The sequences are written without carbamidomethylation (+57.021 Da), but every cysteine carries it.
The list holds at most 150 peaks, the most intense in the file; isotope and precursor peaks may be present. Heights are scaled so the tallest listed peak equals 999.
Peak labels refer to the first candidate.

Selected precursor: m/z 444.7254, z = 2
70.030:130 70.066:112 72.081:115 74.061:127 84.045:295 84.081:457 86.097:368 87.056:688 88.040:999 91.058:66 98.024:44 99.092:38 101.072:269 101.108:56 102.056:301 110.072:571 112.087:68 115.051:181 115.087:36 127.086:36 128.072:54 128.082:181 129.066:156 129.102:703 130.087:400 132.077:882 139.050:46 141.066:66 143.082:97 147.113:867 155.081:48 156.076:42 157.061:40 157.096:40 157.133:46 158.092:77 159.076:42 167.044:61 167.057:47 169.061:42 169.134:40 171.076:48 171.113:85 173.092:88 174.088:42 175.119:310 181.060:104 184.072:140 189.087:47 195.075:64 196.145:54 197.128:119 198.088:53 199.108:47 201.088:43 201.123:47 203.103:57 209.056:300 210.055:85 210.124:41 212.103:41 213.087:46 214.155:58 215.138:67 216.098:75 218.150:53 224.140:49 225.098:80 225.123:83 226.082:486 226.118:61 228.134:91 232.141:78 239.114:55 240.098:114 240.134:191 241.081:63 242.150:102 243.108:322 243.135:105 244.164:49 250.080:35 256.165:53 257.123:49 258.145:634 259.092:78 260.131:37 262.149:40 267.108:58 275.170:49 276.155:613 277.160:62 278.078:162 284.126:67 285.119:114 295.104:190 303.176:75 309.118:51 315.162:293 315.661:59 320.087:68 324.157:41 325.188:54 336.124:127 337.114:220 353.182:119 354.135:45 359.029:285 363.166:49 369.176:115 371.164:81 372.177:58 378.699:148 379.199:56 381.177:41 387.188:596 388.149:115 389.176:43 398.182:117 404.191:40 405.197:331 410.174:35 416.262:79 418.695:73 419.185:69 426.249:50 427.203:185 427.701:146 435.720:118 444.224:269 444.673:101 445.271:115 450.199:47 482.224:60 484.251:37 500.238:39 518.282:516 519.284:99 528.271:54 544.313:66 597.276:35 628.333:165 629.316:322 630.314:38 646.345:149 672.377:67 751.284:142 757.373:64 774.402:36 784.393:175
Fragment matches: y1+ = 147.113, y2+ = 276.155, y3+ = 405.197, y4+ = 518.282, y5+ = 646.345, y6+ = 774.402, b2+ = 243.108, b3+ = 371.164, b4+ = 484.251, y1-H2O+ = 129.102, y1-NH3+ = 130.087, y2-H2O+ = 258.145, y3-H2O+ = 387.188, y5-H2O+ = 628.333, y5-NH3+ = 629.316, y5-NH3++ = 315.162, y6-NH3+ = 757.373, y6-H2O++ = 378.699, b2-H2O+ = 225.098, b2-NH3+ = 226.082, a1+ = 87.056, prec-H2O++ = 435.720, internal-LEE = 372.177, internal-QLEE = 500.238, immonium E-H2O = 84.045, immonium K-NH3 = 84.081, immonium L/I = 86.097, immonium Q = 101.072, immonium K = 101.108, immonium E = 102.056, y2+ M+1 = 277.160, y5-NH3++ M+1 = 315.661, y6-H2O++ M+1 = 379.199, y4+ M+1 = 519.284, y5-NH3+ M+1 = 630.314
Suggested sequence: NQQLEEK [confident]
Chemical formula: C36H61N11O15 | Theoretical neutral mass: 887.4349 Da | Precursor mass error: +1.6 ppm | Intensity explained: 45% | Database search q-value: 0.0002 | Source protein: MICOS complex subunit MIC60-1 (immt-1, Q22505) | Position in protein: 160-166 | Precursor neutral mass: 887.436 Da | Order not shown by the fragments: none

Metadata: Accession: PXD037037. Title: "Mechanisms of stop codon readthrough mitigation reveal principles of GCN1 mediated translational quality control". The study covers Caenorhabditis elegans and Homo sapiens. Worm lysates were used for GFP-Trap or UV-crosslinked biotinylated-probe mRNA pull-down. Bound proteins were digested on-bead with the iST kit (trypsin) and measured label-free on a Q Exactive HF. Proteins were subjected to digestion with trypsin. Instrument and fragmentation method: Q Exactive HF, HCD.